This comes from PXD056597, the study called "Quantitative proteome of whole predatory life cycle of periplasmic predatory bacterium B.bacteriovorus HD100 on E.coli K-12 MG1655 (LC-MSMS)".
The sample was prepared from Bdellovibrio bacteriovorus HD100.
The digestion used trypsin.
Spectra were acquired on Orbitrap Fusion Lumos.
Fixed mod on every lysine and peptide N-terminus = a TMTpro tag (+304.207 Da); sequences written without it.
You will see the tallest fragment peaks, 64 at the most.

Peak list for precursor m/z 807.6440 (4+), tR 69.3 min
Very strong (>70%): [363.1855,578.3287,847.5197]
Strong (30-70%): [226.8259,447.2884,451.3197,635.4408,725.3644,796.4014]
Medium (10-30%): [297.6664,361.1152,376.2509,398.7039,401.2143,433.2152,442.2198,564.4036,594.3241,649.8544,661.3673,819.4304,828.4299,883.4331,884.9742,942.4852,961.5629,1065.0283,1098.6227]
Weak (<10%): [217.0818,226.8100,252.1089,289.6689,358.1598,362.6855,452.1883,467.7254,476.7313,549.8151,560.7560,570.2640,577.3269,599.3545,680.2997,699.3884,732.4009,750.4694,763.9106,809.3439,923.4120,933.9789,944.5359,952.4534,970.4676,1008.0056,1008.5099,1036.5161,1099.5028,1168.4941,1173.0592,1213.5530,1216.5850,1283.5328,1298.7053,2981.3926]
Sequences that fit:
- AAMM(+15.99)ASSEGGMDIEEVAEHNPDAIK - uncertain
- AAM(+15.99)MASSEGGMDIEEVAEHNPDAIK - uncertain
Protein match: Succinate--CoA ligase [ADP-forming] subunit beta (sucC, Q6MGW1); Location: 121-145; Organism: Bdellovibrio bacteriovorus; Precursor neutral mass: 3226.547 Da
Assigned peaks (first sequence): 217.08 [SE internal] | 252.11 [HN internal] | 358.16 [DIE internal] | 361.12 [GGMD internal] | 376.25 [b_1] | 447.29 [b_2] | 451.32 [y_1] | 452.19 [AEHN internal] | 549.82 [y_7++] | 564.40 [y_2] | 578.33 [b_3] | 635.44 [y_3] | 649.85 [y_9++] | 661.37 [b_4-CH4SO] | 699.39 [y_10++] | 725.36 [b_4] | 732.40 [b_5-CH4SO] | 750.47 [y_4] | 763.91 [y_11++] | 796.40 [b_5] | 819.43 [y_12-H2O++] | 828.43 [y_12++] | 847.52 [y_5] | 883.43 [b_6] | 884.97 [y_13++] | 933.98 [y_14-NH3++] | 942.49 [y_14++] | 944.54 [y_6-NH3] | 952.45 [b_7-H2O] | 961.56 [y_6] | 970.47 [b_7] | 1008.01 [y_15++] | 1008.51 [y_15++ M+1] | 1036.52 [y_16++] | 1065.03 [y_17++] | 1098.62 [y_7] | 1099.50 [b_8] | 1173.06 [y_19++] | 1213.55 [b_10] | 1216.59 [y_20++] | 1298.71 [y_9]